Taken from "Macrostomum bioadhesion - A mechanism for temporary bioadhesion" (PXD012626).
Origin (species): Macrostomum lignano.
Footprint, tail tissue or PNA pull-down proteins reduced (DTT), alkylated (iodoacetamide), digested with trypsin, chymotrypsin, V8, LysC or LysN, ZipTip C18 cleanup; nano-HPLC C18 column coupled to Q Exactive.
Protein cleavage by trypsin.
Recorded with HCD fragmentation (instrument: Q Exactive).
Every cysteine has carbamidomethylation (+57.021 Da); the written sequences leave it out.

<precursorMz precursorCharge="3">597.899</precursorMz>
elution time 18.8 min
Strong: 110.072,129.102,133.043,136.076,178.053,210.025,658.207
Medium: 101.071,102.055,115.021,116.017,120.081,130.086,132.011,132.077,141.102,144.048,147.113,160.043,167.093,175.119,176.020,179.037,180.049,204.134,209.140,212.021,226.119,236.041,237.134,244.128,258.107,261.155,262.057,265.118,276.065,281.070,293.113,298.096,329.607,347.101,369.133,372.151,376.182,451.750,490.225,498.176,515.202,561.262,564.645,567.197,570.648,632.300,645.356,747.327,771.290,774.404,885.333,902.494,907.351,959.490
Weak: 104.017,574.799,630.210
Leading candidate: CHAECINCDAANDNK
Confidence in the match: 99%
Alternatives: n/a
Mods: only the fixed ones
Formula: C67H106N24O28S3
Monoisotopic mass: 1790.6771 Da
Matched intensity: 44%
Bonds covered: 13 of 14
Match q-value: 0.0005
Neutral mass: 1790.675 Da
Order not shown by the fragments: C1-H2
Peak identities:
102.055,imm. E
110.072,imm. H
129.102,y1-H2O
130.086,y1-NH3
133.043,a1
147.113,y1
244.128,y2-NH3
258.107,internal DAA
261.155,y2
298.096,b2
329.607,b5(2+)
347.101,internal CDA
369.133,b3
372.151,internal DAAN
376.182,y3
490.225,y4
498.176,b4
561.262,y5
630.210,a5
632.300,y6
658.207,b5
747.327,y7
771.290,b6
885.333,b7
907.351,y8